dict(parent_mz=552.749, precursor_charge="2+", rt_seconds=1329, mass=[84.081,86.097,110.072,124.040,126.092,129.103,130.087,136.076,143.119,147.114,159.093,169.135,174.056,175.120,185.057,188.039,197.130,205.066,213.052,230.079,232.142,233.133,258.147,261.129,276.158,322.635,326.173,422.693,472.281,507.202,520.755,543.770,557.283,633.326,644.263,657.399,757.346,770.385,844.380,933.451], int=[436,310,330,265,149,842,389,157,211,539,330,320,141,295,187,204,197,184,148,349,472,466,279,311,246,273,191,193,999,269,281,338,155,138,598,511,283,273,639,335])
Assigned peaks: 175.120 is y1 | 232.142 is y2 | 507.202 is y4 | 644.263 is y5 | 322.635 is y5++ | 757.346 is y6 | 844.380 is y7 | 422.693 is y7++ | 261.129 is b2 | 197.130 is b2-CH4SO | 233.133 is a2 | 520.755 is precursor-CH4SO++ | 86.097 is imm. L/I | 110.072 is imm. H
Candidate: M(+15.99)LSIHC(+57.02)DGR
P(correct): 99%
Calculated mass: 1103.4852 Da | Intensity explained: 37% | Cleavages seen: 6 of 8 | Residues the ladder does not order: M1-L2, C6-D7

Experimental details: Origin (species): Prevotella intermedia ATCC 25611 = DSM 20706. The sample: strain: ATCC 25611; medium: brain-heart infusion and tryptic soy broth with hemin, vitamin K and cysteine; time: 24 h growth. The digestion used trypsin. Measured on Orbitrap Fusion Lumos.